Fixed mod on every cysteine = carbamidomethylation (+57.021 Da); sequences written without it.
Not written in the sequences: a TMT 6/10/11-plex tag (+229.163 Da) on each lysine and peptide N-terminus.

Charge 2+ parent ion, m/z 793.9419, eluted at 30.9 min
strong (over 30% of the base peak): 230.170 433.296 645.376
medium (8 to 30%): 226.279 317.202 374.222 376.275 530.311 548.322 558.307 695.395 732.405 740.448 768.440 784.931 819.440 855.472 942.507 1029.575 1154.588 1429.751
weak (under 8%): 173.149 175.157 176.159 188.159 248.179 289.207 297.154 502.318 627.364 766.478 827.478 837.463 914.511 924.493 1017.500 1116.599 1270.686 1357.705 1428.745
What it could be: {"SGPSPLSSPN[Deamidated]GK": "99%"}
PTMs: deamidation on N10
Chemical formula: C63[13C]8H117N15[15N]2O23
Error: -1.6 ppm
Intensity explained: 83%
Cleavages seen: 10 of 11
Precursor neutral mass: 1585.869 Da
Stretches of unproven order: P5-L6
Fragment matches:
433.296	y2
230.170	intact tag
645.376	y4
1154.588	b10
558.307	b4
317.202	b1
855.472	b7
530.311	y3-H2O
1029.575	y8
768.440	b6
819.440	y6
942.507	b8
374.222	b2
548.322	y3
740.448	a6
732.405	y5
376.275	y1
784.931	precursor-H2O++
1270.686	y11
914.511	y7-H2O
827.478	a7
924.493	b8-H2O
289.207	a1
627.364	y4-H2O
837.463	b7-H2O
1116.599	y9

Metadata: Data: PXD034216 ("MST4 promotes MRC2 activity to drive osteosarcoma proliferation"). Species sampled: Homo sapiens. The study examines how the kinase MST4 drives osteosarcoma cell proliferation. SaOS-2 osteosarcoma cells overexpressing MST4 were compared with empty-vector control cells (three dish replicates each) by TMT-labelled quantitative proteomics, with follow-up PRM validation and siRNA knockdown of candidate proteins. Experimental condition: strain: SaOS-2; material: osteosarcoma cells; tmt mix: MST4 overexpression and empty vector control, three replicates each. Cleavage enzyme: trypsin. The peptide ions were fragmented by HCD; the mass spectrometer was Orbitrap Fusion.